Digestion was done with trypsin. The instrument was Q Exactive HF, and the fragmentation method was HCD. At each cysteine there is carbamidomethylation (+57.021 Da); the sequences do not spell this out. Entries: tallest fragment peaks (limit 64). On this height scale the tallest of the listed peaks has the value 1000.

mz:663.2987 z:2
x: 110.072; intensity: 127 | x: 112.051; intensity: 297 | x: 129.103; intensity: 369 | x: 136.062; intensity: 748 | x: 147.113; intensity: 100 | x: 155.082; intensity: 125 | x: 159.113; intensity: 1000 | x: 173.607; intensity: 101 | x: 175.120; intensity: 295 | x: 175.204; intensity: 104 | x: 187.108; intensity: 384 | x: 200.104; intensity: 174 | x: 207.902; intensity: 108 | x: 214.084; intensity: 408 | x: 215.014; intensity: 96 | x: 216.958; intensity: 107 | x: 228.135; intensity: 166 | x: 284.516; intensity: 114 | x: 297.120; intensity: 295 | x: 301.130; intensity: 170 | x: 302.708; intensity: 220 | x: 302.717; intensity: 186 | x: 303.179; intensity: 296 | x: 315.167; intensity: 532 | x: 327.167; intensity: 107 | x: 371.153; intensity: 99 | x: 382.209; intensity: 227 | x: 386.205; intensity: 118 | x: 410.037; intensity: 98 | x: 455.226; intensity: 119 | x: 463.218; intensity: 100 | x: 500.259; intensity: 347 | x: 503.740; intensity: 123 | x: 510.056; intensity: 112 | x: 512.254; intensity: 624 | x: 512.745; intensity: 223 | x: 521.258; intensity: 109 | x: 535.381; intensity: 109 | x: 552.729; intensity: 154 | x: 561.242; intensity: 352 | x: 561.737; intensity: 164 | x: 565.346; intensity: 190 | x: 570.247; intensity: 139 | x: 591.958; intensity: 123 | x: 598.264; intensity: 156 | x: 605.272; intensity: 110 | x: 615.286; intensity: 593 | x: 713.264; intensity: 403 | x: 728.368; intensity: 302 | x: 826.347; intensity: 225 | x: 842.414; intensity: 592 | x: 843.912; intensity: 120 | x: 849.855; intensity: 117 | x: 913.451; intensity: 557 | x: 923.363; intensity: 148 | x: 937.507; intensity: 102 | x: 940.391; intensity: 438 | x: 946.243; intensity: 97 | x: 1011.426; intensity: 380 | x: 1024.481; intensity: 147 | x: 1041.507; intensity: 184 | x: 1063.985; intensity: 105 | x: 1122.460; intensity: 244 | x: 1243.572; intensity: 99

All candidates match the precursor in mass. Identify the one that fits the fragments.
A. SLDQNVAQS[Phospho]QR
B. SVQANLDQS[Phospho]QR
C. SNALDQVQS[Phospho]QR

Candidate B, SVQANLDQS[Phospho]QR. Number of matched b and y ions: 3 for A, 10 for B and 5 for C.

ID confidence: secure
Marked peaks: 159.113 a2; 175.120 y1; 187.108 b2; 200.104 QA internal; 228.135 VQ internal; 303.179 y2; 315.167 b3; 386.205 b4; 500.259 y4-98; 521.258 y9-98^2; 561.242 y9-18^2; 561.737 y9-17^2; 570.247 y9^2; 615.286 y5-98; 713.264 y5; 826.347 y6; 842.414 y7-98; 913.451 y8-98; 923.363 y7-17; 940.391 y7; 1011.426 y8; 1041.507 y9-98; 1122.460 y9-17